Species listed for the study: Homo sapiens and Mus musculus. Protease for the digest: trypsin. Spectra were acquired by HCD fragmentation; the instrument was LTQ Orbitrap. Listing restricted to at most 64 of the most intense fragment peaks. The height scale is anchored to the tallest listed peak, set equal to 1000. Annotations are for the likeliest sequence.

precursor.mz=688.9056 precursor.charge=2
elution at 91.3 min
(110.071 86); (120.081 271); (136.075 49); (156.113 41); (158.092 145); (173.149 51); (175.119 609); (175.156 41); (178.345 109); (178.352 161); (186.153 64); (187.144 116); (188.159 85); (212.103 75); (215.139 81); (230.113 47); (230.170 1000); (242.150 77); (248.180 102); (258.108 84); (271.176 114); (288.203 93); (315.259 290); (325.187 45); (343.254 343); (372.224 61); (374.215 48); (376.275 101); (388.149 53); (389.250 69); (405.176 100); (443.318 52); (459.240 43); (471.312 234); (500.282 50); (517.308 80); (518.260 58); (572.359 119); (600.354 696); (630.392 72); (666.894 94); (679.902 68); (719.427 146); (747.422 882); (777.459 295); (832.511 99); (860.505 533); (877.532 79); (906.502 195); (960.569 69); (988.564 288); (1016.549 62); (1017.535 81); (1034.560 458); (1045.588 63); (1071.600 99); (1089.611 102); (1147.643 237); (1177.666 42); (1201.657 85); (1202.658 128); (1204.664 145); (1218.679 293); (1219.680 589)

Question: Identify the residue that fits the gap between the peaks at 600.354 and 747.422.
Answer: The residue mass of phenylalanine (F) is 147.068, which matches the gap of 147.068.

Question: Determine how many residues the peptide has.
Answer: 9 residues in total.

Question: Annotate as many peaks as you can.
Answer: 175.12 -> y1, 288.20 -> y2, 389.25 -> y3, 517.31 -> y4, 630.39 -> y5, 777.46 -> y6, 906.50 -> y7, 1034.56 -> y8, 343.25 -> b1, 471.31 -> b2, 600.35 -> b3, 747.42 -> b4, 860.51 -> b5, 988.56 -> b6, 1089.61 -> b7, 158.09 -> y1-NH3, 271.18 -> y2-NH3, 372.22 -> y3-NH3, 500.28 -> y4-NH3, 1016.55 -> y8-H2O, 1017.54 -> y8-NH3, 1071.60 -> b7-H2O, 315.26 -> a1, 443.32 -> a2, 572.36 -> a3, 719.43 -> a4, 832.51 -> a5, 960.57 -> a6, 679.90 -> prec-H2O++, 187.14 -> int(TL-CO), 212.10 -> int(QT-H2O), 215.14 -> int(TL), 230.11 -> int(QT), 242.15 -> int(LQ), 258.11 -> int(QE), 405.18 -> int(QEF), 518.26 -> int(QEFL), 120.08 -> immonium F, 230.17 -> tag ion

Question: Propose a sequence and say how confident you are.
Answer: [+229.1629]-LQEFLQTLR (prob. 0.99)

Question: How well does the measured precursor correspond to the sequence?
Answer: The computed m/z is 688.9086; the error is therefore -4.3 ppm.

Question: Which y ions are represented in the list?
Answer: y1, y2, y3, y4, y5, y6, y7 and y8.

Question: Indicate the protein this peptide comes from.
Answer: Fanconi anemia group I protein (FANCI, Q9NVI1, Homo sapiens), residues 17 to 25.

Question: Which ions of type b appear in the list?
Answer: b1, b2, b3, b4, b5, b6 and b7.